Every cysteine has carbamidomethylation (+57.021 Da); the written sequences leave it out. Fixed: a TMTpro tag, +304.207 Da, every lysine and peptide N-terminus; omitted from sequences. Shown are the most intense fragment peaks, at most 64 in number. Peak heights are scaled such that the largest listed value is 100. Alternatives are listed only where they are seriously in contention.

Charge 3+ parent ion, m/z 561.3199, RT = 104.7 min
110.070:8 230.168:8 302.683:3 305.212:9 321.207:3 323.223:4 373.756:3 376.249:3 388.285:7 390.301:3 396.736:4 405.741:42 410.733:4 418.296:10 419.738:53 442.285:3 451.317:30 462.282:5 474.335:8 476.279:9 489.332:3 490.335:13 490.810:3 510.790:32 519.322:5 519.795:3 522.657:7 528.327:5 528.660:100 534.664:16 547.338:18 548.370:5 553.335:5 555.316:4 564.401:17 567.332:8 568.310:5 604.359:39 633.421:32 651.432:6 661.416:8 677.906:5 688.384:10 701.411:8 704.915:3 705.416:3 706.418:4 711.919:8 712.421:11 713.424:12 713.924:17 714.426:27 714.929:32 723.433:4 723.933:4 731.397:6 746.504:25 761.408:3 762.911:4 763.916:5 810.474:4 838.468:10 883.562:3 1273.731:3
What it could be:
* LEGPHLS(+79.97)LK [0.99]
Modified residues: phosphorylation on S7
Formula: C61[13C]14H127N14[15N]4O22P
Intensity explained: 59%
Bonds covered: 8 of 8
Peak labels: y1 at 451.317, y2 at 564.401, y3 at 731.397, y7(2+) at 568.310, b1 at 418.296, b2 at 547.338, b3 at 604.359, b4 at 701.411, b5 at 838.468, b5(2+) at 419.738, b6(2+) at 476.279, y3-H3PO4 at 633.421, y4-H3PO4 at 746.504, y4-H3PO4(2+) at 373.756, y5-H3PO4 at 883.562, y5-H3PO4(2+) at 442.285, y6-H3PO4(2+) at 490.810, y7-H3PO4(2+) at 519.322, b5-H2O(2+) at 410.733, b7-H3PO4(2+) at 510.790, b8-H3PO4(2+) at 567.332, a1 at 390.301, a5 at 810.474, precursor-H3PO4(3+) at 528.660, precursor-H2O(3+) at 555.316, Imm-H at 110.070, intact tag at 305.212

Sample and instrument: Digestion protease: trypsin. The experiment used HCD for fragmentation.